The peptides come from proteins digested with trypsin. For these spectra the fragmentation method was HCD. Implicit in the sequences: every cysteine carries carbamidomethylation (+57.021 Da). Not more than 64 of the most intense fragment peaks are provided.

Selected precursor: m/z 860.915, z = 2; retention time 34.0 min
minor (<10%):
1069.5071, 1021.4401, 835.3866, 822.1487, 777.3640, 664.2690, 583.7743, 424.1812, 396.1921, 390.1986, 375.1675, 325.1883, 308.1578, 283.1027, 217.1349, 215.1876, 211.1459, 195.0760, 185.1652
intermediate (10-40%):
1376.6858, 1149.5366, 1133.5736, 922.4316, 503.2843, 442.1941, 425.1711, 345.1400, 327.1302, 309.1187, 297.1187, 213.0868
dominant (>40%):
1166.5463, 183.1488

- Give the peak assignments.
  m/z 390.1986: y3 +NEK
m/z 503.2843: y4 +I
m/z 835.3866: y7 +SNM
m/z 922.4316: y8 +S
m/z 1069.5071: y9 +F
m/z 1166.5463: y10 +P
m/z 583.7743: y10^2
m/z 1376.6858: y12 +PI
m/z 345.1400: b3 +ETN
m/z 442.1941: b4 +P
m/z 1149.5366: y10-NH3
m/z 213.0868: b2-H2O
m/z 327.1302: b3-H2O
m/z 424.1812: b4-H2O
m/z 425.1711: b4-NH3
m/z 183.1488: PI-CO internal
m/z 211.1459: PI internal
m/z 325.1883: NPI internal

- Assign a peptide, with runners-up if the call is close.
  ETNPIPFSSNMINEK, 99%

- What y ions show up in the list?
  y3, y4, y7, y8, y9, y10 and y12.

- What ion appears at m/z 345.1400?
  The ion b3 accounts for m/z 345.1400: the first 3 residues (ETN), charge 1+.